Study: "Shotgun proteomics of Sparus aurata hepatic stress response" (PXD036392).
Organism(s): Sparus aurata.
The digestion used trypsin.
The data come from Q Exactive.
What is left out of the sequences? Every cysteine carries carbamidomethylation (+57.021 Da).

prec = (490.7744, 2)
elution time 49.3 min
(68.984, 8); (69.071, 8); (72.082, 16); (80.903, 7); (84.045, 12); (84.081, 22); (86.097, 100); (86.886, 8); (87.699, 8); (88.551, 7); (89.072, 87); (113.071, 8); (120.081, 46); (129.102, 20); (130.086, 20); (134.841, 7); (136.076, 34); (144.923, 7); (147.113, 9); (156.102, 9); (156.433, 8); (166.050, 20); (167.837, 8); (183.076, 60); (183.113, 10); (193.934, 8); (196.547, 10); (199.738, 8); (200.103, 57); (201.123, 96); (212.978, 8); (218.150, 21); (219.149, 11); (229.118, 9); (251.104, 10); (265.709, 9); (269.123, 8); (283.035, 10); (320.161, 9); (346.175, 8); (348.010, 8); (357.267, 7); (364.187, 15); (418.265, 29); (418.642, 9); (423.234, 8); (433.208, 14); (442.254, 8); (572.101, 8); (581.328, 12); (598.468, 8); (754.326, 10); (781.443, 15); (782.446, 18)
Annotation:
y1 +K	147.113
y2 +A	218.150
y4 +SL	418.265
y5 +Y	581.328
y7 +SL	781.443
b2 +AQ	200.103
y1-H2O	129.102
y1-NH3	130.086
y2-NH3	201.123
b2-NH3	183.076
b3-H2O	269.123
internal YS	251.104
internal SLY-H2O	346.175
internal SLY	364.187
immonium Q-NH3	84.045
immonium K-NH3	84.081
immonium L/I	86.097
immonium Y	136.076
Proposed peptide: AQSLYSLAK
Est. probability: 99%
Mods: none
Formula: C44H73N11O14
Precursor mass error: +0.4 ppm
Bond coverage: 5 of 8
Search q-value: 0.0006
Source protein: Aldehyde dehydrogenase 16 family, member A1 (aldh16a1, A0A671X9Q7)
Measured neutral mass: 979.534 Da